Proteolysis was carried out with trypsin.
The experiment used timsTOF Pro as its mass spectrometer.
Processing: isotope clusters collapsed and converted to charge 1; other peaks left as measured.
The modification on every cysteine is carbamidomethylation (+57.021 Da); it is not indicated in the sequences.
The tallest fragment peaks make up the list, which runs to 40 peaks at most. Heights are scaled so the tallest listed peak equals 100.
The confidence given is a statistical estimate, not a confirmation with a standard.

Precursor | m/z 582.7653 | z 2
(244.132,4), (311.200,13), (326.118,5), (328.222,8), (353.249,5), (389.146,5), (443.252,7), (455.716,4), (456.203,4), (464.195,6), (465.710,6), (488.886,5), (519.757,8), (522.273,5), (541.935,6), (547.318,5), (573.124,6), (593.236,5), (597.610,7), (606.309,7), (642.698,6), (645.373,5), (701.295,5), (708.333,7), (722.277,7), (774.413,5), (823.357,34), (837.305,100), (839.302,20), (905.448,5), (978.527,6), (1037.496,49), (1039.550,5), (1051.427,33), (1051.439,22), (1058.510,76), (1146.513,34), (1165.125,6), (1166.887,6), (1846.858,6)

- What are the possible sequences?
  #1 LK(+86.04)DEECER (fairly high)

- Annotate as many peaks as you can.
  y6+	837.305
y7+	1051.439
b2-NH3+	311.200
b2+	328.222
y5+	722.277
b3+	443.252
y3+	464.195
y4+	593.236

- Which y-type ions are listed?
  y3, y4, y5, y6 and y7.